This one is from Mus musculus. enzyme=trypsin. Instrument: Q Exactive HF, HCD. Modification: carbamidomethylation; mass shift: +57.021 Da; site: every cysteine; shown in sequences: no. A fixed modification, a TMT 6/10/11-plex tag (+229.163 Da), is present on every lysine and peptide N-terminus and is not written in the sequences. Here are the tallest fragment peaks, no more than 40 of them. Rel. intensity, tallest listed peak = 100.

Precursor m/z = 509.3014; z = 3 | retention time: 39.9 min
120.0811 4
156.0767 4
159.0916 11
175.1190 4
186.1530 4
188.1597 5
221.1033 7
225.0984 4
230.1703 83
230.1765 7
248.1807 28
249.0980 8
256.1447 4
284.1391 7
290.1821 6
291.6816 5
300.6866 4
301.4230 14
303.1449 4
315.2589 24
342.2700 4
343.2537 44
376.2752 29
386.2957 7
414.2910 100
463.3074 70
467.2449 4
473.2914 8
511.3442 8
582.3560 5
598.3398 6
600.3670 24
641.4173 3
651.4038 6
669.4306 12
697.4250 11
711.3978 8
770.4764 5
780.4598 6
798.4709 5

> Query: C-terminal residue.
K = lysine.

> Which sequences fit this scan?
1. IAPWTQHSK: 0.99

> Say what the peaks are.
159.0916 [Imm-W] | 225.0984 [internal HS] | 230.1703 [tag ion] | 256.1447 [internal PW-CO] | 284.1391 [internal PW] | 291.6816 [y3-H2O 2+] | 300.6866 [y3 2+] | 315.2589 [a1] | 343.2537 [b1] | 376.2752 [y1] | 386.2957 [a2] | 414.2910 [b2] | 463.3074 [y2] | 511.3442 [b3] | 582.3560 [y3-H2O] | 600.3670 [y3] | 669.4306 [a4] | 697.4250 [b4] | 711.3978 [y4-NH3] | 770.4764 [a5] | 780.4598 [b5-H2O] | 798.4709 [b5]

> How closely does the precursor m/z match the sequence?
Calculation gives m/z 509.3012, hence an error of +0.3 ppm.